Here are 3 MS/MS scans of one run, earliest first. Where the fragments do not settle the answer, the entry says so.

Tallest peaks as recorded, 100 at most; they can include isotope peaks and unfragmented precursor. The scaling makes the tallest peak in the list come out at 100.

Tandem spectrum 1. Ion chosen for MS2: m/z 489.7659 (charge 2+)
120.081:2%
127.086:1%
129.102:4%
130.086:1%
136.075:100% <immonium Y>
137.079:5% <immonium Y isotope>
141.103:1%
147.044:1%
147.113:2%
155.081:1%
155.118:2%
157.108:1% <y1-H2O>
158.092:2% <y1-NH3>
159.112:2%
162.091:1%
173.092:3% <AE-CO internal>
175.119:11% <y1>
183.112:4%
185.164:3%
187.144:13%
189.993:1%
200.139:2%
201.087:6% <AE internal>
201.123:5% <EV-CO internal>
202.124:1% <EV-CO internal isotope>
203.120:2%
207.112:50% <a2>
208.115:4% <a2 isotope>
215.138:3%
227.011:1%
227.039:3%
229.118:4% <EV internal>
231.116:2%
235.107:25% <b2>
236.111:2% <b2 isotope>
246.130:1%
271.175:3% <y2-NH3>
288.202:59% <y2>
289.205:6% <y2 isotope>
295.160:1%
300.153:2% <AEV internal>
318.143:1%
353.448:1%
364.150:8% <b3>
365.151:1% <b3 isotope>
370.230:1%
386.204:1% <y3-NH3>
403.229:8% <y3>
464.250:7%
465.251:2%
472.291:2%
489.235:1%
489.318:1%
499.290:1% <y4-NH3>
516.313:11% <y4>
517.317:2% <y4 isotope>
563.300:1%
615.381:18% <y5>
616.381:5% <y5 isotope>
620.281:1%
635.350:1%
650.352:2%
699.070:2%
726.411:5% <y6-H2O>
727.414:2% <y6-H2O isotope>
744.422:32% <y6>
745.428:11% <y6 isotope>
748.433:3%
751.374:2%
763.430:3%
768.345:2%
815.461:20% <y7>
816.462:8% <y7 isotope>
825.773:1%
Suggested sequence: YAEVLDLR (99%)
Modifications: none
Calculated mass: 977.5182 Da
Share of listed intensity explained: 83%
Observed mass: 977.517 Da

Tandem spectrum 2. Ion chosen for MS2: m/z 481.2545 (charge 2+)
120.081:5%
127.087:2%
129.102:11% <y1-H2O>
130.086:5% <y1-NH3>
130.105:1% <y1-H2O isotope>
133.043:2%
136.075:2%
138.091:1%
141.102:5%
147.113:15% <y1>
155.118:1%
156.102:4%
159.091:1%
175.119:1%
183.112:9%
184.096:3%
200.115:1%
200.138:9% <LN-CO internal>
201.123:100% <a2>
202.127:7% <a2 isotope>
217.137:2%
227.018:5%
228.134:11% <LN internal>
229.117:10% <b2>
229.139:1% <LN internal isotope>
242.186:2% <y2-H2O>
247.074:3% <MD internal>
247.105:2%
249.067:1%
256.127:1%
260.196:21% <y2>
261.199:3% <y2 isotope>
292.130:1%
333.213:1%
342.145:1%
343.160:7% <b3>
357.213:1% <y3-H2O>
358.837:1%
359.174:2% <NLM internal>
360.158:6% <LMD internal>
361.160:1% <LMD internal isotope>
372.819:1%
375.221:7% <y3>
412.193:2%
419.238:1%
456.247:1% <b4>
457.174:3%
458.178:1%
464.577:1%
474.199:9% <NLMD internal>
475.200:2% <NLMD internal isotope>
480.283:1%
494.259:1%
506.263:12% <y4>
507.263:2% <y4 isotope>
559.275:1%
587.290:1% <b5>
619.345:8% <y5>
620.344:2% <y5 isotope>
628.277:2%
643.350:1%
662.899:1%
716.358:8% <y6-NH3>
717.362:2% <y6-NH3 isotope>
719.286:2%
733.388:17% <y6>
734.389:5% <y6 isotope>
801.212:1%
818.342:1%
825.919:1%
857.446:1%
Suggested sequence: DLNLMDIK (70%); else DLNIMDIK (30%)
The sequence fits with Ile and with Leu.
Observed mass: 960.494 Da

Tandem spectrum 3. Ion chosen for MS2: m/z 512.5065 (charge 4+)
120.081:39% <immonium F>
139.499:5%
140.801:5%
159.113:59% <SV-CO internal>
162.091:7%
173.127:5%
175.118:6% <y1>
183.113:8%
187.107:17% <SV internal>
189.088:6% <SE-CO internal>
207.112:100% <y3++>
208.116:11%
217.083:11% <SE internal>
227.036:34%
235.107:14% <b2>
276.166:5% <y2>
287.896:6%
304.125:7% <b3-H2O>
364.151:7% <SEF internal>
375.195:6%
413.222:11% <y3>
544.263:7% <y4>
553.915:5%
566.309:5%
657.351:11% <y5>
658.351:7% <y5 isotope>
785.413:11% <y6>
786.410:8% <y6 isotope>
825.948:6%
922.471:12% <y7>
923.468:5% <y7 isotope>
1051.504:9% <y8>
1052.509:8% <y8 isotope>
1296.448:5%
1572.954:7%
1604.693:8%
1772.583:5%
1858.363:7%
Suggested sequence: SFSVISEFVEHQIMHTR (99%)
Modifications: none
Calculated mass: 2045.9993 Da
Share of listed intensity explained: 73%
Observed mass: 2045.997 Da

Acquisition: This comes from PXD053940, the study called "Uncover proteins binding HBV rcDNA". Species: Homo sapiens. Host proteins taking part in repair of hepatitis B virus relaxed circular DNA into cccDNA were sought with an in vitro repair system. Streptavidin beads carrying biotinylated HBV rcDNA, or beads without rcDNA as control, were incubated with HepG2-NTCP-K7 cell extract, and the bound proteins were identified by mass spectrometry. Recorded for this sample: strain: HepG2-NTCP-K7; material: cell extract; time: 5 min; extract: streptavidin bead pull-down, urea elution. The proteins were cleaved with trypsin. Recorded with HCD fragmentation (instrument: Orbitrap Exploris 480).